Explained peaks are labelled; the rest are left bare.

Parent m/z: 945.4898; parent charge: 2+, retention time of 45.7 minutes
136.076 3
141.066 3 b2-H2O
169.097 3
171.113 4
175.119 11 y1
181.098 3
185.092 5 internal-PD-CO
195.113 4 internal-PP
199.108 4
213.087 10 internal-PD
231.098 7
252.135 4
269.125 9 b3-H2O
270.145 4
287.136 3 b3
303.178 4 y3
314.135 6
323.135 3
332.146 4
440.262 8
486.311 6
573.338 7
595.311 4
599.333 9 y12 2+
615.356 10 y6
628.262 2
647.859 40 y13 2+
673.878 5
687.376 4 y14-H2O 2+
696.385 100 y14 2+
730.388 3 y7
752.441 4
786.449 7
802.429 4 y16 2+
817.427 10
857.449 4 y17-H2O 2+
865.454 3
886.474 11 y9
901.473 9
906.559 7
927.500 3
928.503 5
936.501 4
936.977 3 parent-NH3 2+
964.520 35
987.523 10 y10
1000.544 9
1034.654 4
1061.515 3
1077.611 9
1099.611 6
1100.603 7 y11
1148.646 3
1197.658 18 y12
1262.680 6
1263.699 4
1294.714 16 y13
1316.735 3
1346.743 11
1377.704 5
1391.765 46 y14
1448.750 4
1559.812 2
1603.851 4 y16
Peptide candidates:
  ASQPDPPPLTGVDNVVGAR, probability 0.99
Modified residues: none
Elemental formula: C81H132N24O28
Error: +0.4 ppm
Backbone bonds with an ion: 11 of 18
Protein match: Translocation protein TolB (FRAAL5628, Q0RE51)
Neutral mass: 1888.965 Da
Residues whose order the peaks leave open: A1-Q3, P4-D5, G11-V12, N14-V16, G17-A18

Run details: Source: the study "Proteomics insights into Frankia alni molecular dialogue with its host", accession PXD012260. Sample organism: Frankia alni ACN14a. Conditions of this sample: strain: ACN14a. The digest was prepared with trypsin. The measurements were made on Q Exactive.